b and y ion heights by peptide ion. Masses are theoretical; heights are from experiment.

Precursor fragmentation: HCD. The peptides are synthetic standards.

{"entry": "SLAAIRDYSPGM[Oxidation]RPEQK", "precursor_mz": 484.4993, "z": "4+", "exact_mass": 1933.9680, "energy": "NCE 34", "peak_list": [[147.1128, 309, "y1"], [201.1234, 568, "b2"], [272.1605, 75, "b3"], [275.1714, 130, "y2"], [431.2160, 22, "y7^2+"], [479.7424, 216, "y8^2+"], [501.2667, 78, "y4"], [523.2584, 51, "y9^2+"], [531.5999, 25, "y13^3+"], [555.2789, 252, "y14^3+"], [578.9579, 999, "y15^3+"], [604.7900, 46, "y10^2+"], [616.6526, 47, "y16^3+"], [657.3679, 51, "y5"], [804.4033, 112, "y6"], [861.4247, 91, "y7"], [890.4730, 36, "b8"], [958.4775, 90, "y8"]]}

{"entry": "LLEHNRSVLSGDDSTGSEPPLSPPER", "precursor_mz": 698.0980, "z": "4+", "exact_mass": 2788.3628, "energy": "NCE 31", "peak_list": [[175.1190, 37, "y1"], [227.1754, 23, "b2"], [249.6372, 32, "y4^2+"], [293.1532, 7, "y5^2+"], [356.2180, 6, "b3"], [398.2216, 126, "y7^2+"], [401.2143, 27, "y3"], [425.7301, 10, "b7^2+"], [446.7480, 999, "y8^2+"], [475.2643, 21, "b8^2+"], [479.5758, 4, "b13^3+"], [493.2769, 15, "b4"], [498.2671, 160, "y4"], [531.8063, 29, "b9^2+"], [575.3224, 21, "b10^2+"], [585.2991, 171, "y5"], [590.2869, 6, "b17^3+"], [603.8331, 9, "b11^2+"], [607.3198, 9, "b5"], [661.3466, 48, "b12^2+"], [665.6520, 10, "b19^3+"], [698.3832, 210, "y6"], [718.8600, 115, "b13^2+"], [762.3761, 82, "b14^2+"], [795.4359, 279, "y7"], [812.8999, 35, "b15^2+"], [829.4101, 6, "b24^3+"], [841.4106, 133, "b16^2+"], [850.4530, 13, "b7"], [884.9266, 65, "b17^2+"], [892.4887, 225, "y8"], [949.4479, 130, "b18^2+"], [1062.6055, 47, "b9"], [1149.6375, 10, "b10"], [1206.6589, 5, "b11"], [1321.6859, 8, "b12"], [1436.7129, 9, "b13"]]}

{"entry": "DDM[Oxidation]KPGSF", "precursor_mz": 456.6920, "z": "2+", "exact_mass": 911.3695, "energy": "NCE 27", "peak_list": [[166.0863, 848, "y1"], [231.0612, 434, "b2"], [253.1183, 265, "y2"], [310.1397, 31, "y3"], [341.6651, 182, "y6^2+"], [374.1525, 26, "b7^2+"], [378.0966, 304, "b3"], [399.1786, 315, "y7^2+"], [407.1925, 999, "y4"], [506.1915, 28, "b4"], [535.2875, 900, "y5"], [603.2443, 13, "b5"], [660.2657, 81, "b6"], [682.3229, 791, "y6"], [747.2978, 162, "b7"], [797.3498, 54, "y7"]]}

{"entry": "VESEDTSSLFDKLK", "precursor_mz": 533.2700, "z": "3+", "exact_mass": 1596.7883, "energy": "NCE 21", "peak_list": [[147.1128, 7, "y1"], [194.6496, 4, "y3^2+"], [229.1183, 212, "b2"], [260.1969, 2, "y2"], [316.1503, 7, "b3"], [325.6972, 5, "y5^2+"], [382.2393, 5, "y6^2+"], [388.2918, 7, "y3"], [425.7553, 7, "y7^2+"], [445.1929, 1, "b4"], [469.2713, 5, "y8^2+"], [503.3188, 7, "y4"], [519.7951, 21, "y9^2+"], [560.2198, 5, "b5"], [577.3086, 21, "y10^2+"], [641.8299, 30, "y11^2+"], [650.3872, 25, "y5"], [661.2675, 2, "b6"], [685.3459, 999, "y12^2+"], [726.3486, 2, "b13^2+"], [748.2996, 1, "b7"], [749.8672, 282, "y13^2+"], [763.4713, 7, "y6"], [835.3316, 3, "b8"], [850.5033, 7, "y7"], [937.5353, 4, "y8"], [948.4156, 2, "b9"], [1038.5830, 4, "y9"], [1153.6100, 4, "y10"], [1210.5110, 1, "b11"]]}

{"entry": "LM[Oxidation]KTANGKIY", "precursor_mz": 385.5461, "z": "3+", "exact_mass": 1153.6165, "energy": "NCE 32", "peak_list": [[182.0812, 999, "y1"], [195.1145, 109, "b3^2+"], [261.1267, 194, "b2"], [295.1652, 493, "y2"], [333.1845, 67, "y6^2+"], [338.1783, 76, "b6^2+"], [389.2217, 71, "b3"], [423.2602, 78, "y3"], [430.7366, 169, "b8^2+"], [447.7558, 157, "y8^2+"], [480.2816, 324, "y4"], [490.2694, 103, "b4"], [521.2735, 132, "y9^2+"], [561.3065, 75, "b5"], [594.3246, 153, "y5"], [665.3617, 190, "y6"], [766.4094, 264, "y7"]]}

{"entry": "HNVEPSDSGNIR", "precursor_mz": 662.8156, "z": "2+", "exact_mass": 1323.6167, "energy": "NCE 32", "peak_list": [[175.1190, 68, "y1"], [252.1091, 688, "b2"], [351.1775, 296, "b3"], [423.2092, 29, "y8^2+"], [459.2674, 34, "y4"], [480.2201, 430, "b4"], [546.2994, 309, "y5"], [748.3584, 43, "y7"], [779.3318, 93, "b7"], [845.4112, 999, "y8"], [974.4537, 490, "y9"], [1073.5222, 607, "y10"], [1187.5651, 387, "y11"]]}

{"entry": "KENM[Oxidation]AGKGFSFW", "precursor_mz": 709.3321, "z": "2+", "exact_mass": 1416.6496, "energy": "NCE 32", "peak_list": [[205.0972, 999, "y1"], [258.1448, 118, "b2"], [352.1656, 688, "y2"], [372.1878, 92, "b3"], [388.1920, 13, "b7^2+"], [416.7027, 44, "b8^2+"], [439.1976, 95, "y3"], [490.2369, 89, "b9^2+"], [519.2231, 64, "b4"], [533.7529, 106, "b10^2+"], [580.7633, 25, "y10^2+"], [586.2660, 21, "y4"], [590.2603, 166, "b5"], [607.2872, 293, "b11^2+"], [643.2875, 30, "y5"], [647.2817, 160, "b6"], [771.3824, 99, "y6"], [775.3767, 205, "b7"], [828.4039, 205, "y7"], [832.3982, 65, "b8"], [899.4410, 183, "y8"], [979.4666, 159, "b9"], [1046.4764, 49, "y9"], [1066.4987, 130, "b10"], [1160.5193, 97, "y10"], [1213.5670, 62, "b11"], [1289.5619, 53, "y11"]]}

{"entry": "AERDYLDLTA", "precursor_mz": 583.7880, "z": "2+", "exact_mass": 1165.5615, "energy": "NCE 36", "peak_list": [[191.1026, 202, "y2"], [201.0870, 20, "b2"], [304.1867, 2, "y3"], [318.1428, 4, "b5^2+"], [357.1881, 20, "b3"], [374.6848, 4, "b6^2+"], [432.1983, 19, "b7^2+"], [472.2150, 51, "b4"], [539.2642, 14, "b9^2+"], [635.2784, 94, "b5"], [748.3624, 87, "b6"], [863.3893, 999, "b7"], [976.4734, 130, "b8"], [1077.5211, 2, "b9"]]}

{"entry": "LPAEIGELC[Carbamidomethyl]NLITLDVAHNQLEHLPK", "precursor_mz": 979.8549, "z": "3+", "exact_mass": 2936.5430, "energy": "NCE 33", "peak_list": [[147.1128, 227, "y1"], [211.1441, 510, "b2"], [244.1656, 999, "y2"], [282.1812, 311, "b3"], [357.2496, 161, "y3"], [411.2238, 930, "b4"], [494.3085, 97, "y4"], [524.3079, 271, "b5"], [643.3542, 93, "y11^2+"], [710.3719, 197, "b7"], [807.9335, 145, "y14^2+"], [978.0391, 127, "y17^2+"], [978.5367, 270, "y8"], [980.5140, 549, "b18^2+"], [1058.0544, 181, "y18^2+"], [1097.5295, 154, "b10"], [1114.5964, 164, "y19^2+"], [1115.5956, 343, "y9"], [1158.1068, 148, "b21^2+"], [1186.6327, 210, "y10"], [1207.6284, 498, "y21^2+"], [1210.6136, 210, "b11"], [1222.6282, 148, "b22^2+"], [1264.1705, 203, "y22^2+"], [1285.7012, 132, "y11"], [1364.2103, 174, "y24^2+"], [1400.7281, 157, "y12"], [1614.8599, 209, "y14"], [1727.9438, 132, "y15"]]}

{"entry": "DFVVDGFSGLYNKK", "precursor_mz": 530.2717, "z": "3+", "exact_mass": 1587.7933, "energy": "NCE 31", "peak_list": [[147.1128, 221, "y1"], [263.1026, 863, "b2"], [275.2078, 85, "y2"], [362.1711, 171, "b3"], [389.2507, 78, "y3"], [405.2294, 62, "y7^2+"], [507.2744, 436, "y9^2+"], [552.3140, 154, "y4"], [564.7878, 668, "y10^2+"], [614.3220, 999, "y11^2+"], [663.8563, 788, "y12^2+"], [665.3981, 117, "y5"], [722.4196, 219, "y6"], [809.4516, 518, "y7"], [956.5200, 129, "y8"], [1013.5414, 209, "y9"], [1128.5684, 355, "y10"]]}

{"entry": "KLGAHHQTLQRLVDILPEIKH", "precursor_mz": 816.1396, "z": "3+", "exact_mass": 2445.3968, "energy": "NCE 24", "peak_list": [[156.0768, 999, "y1"], [242.1863, 46, "b2"], [284.1717, 93, "y2"], [397.2558, 70, "y3"], [507.3038, 26, "b5"], [623.3511, 52, "y5"], [635.8600, 26, "b11^2+"], [741.9362, 40, "b13^2+"], [799.4497, 190, "b14^2+"], [849.5193, 67, "y7"], [855.9918, 105, "b15^2+"], [902.0280, 36, "y15^2+"], [912.5338, 351, "b16^2+"], [970.5574, 60, "y16^2+"], [1025.5814, 351, "b18^2+"], [1039.0869, 29, "y17^2+"], [1082.1235, 499, "b19^2+"], [1103.1162, 34, "y19^2+"], [1146.1710, 989, "b20^2+"]]}

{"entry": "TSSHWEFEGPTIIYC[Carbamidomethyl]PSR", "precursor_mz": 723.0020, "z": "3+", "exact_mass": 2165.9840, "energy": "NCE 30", "peak_list": [[175.1190, 43, "y1"], [341.6525, 48, "y5^2+"], [359.2037, 220, "y3"], [398.1945, 8, "y6^2+"], [413.1779, 64, "b4"], [519.2344, 309, "y4"], [531.2198, 17, "b9^2+"], [553.7868, 68, "y9^2+"], [579.7462, 14, "b10^2+"], [599.2573, 89, "b5"], [630.2700, 96, "b11^2+"], [682.2977, 999, "y5"], [686.8120, 15, "b12^2+"], [728.2998, 150, "b6"], [795.3818, 812, "y6"], [875.3682, 123, "b7"], [908.4658, 188, "y7"], [1004.4108, 277, "b8"], [1009.5135, 96, "y8"], [1061.4323, 243, "b9"], [1106.5663, 30, "y9"], [1163.5878, 27, "y10"], [1259.5327, 101, "b11"], [1372.6168, 37, "b12"]]}

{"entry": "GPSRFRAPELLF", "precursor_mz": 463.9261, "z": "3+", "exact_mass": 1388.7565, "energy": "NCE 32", "peak_list": [[155.0815, 10, "b2"], [166.0863, 668, "y1"], [279.1703, 67, "y2"], [351.1957, 21, "b6^2+"], [386.7143, 29, "b7^2+"], [435.2407, 15, "b8^2+"], [499.7620, 999, "b9^2+"], [556.3040, 541, "b10^2+"], [612.8460, 181, "b11^2+"], [1111.6007, 21, "b10"]]}

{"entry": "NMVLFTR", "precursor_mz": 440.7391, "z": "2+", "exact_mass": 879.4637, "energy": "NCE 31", "peak_list": [[175.1190, 154, "y1"], [246.0907, 296, "b2"], [268.6632, 6, "y4^2+"], [276.1666, 72, "y2"], [345.1591, 165, "b3"], [423.2350, 338, "y3"], [536.3191, 999, "y4"], [635.3875, 988, "y5"], [766.4280, 59, "y6"]]}